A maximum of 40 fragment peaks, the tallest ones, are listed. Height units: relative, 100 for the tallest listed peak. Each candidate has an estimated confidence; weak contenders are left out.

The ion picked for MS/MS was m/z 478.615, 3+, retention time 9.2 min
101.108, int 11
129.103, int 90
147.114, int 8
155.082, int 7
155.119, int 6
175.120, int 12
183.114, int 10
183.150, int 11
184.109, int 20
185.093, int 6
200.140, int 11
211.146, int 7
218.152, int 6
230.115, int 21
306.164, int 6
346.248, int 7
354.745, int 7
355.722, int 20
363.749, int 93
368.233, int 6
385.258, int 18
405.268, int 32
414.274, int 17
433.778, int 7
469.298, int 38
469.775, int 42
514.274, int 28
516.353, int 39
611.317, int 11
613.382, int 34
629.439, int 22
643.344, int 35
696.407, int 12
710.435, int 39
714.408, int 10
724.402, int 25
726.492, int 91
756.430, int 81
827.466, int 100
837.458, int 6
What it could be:
#1 ERVEPLPPVRGKG: 90%
Share of listed intensity explained: 17%
From protein: Uncharacterized protein (DEACI_2623, A0A8S0W8R5)
Protein positions: 77-89
Protein's organism: Acididesulfobacillus acetoxydans
Order not shown by the fragments: E1-P5, P8-G13
Explained peaks: 101.11 is immonium K | 184.11 is b3-H2O++ | 306.16 is b5++ | 355.72 is y7++ | 611.32 is b5 | 613.38 is y6 | 696.41 is a6 | 710.44 is y7 | 724.40 is b6
Probable second peptide in the scan: AGTPLGLKAK/2 at m/z 478.30, with 147.11 is y1 | 218.15 is y2 | 230.12 is b3 | 346.25 is y3 | 516.35 is y5 | 629.44 is y6 | 726.49 is y7

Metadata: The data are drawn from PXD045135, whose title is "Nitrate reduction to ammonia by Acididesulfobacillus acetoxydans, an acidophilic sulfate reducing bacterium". Taxonomy: Acididesulfobacillus acetoxydans. The sample: strain: DSM 29876; material: cells; medium: anoxic basal medium with glycerol and yeast extract; time: mid-exponential phase; treatment: sulfate as electron acceptor (20 mM sulfate). The digestion used trypsin. MS instrument: Orbitrap Exploris 480 | fragmentation: HCD.